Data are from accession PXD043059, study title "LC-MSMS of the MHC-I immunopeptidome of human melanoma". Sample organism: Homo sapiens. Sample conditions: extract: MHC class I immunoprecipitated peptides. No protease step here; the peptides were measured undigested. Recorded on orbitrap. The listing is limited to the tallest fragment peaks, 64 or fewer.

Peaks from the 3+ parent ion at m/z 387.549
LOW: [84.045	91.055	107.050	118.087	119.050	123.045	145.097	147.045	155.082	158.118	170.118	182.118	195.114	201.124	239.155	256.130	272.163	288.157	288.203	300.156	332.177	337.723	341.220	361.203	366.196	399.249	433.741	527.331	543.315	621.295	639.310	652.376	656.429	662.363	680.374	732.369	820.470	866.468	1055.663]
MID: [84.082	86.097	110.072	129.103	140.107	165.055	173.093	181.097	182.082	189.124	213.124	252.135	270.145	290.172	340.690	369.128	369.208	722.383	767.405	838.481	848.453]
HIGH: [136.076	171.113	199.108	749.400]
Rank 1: KTEIAHSVLY (0.99)
PTMs: none
Formula: C53H85N13O16
Calculated mass: 1159.6237 Da
Matched intensity: 37%
Cleavages seen: 5 of 9
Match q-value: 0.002
Neutral mass: 1159.625 Da
Residues the ladder does not order: K1-A5
Peak annotations: {"84.05": "immonium E-H2O", "84.08": "immonium K-NH3", "86.10": "immonium L/I", "110.07": "immonium H", "136.08": "immonium Y", "182.08": "y1", "213.12": "b2-NH3", "272.16": "b5++", "332.18": "b6-NH3++", "340.69": "b6++", "433.74": "b8++", "543.32": "b5", "652.38": "a6", "662.36": "b6-H2O", "680.37": "b6", "749.40": "b7-H2O", "767.41": "b7", "838.48": "a8", "866.47": "b8"}